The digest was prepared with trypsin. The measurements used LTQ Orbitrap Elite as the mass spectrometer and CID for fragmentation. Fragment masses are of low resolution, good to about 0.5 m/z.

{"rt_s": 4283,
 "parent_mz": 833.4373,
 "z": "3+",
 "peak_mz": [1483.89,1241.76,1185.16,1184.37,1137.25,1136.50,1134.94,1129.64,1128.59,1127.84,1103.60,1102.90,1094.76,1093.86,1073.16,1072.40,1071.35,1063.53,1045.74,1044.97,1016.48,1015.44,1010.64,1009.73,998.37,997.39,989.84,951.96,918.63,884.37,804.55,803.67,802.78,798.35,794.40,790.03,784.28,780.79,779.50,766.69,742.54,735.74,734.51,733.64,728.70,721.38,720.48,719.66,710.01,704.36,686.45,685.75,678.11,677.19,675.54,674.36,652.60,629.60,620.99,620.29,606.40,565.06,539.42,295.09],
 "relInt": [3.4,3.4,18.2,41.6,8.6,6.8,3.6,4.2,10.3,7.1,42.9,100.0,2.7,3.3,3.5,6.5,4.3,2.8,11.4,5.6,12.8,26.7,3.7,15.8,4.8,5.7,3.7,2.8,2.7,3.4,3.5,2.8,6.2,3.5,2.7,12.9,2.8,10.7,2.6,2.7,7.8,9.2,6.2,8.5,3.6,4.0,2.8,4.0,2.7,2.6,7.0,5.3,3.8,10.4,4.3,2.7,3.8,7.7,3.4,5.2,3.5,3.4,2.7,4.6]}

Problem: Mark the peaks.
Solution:
y2	295.09
y9	1015.44
y10	1128.59
y11	1241.76
y20(2+)	1136.50
b6	704.36
b13	1483.89
b13(2+)	742.54
b17(2+)	951.96
b18(2+)	1009.73
b19(2+)	1044.97
b20(2+)	1102.90
b20(3+)	735.74
b21(2+)	1184.37
y9-H2O	997.39
b13-H2O(2+)	733.64
b21(3+) or y21-H2O(3+)	790.03
y9 isotope	1016.48
y10 isotope	1129.64

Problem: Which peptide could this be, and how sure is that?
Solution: ILEFNSKPNTLLLPNHADADYL
How sure: 99%

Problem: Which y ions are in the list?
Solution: y2, y9, y10, y11 and y20.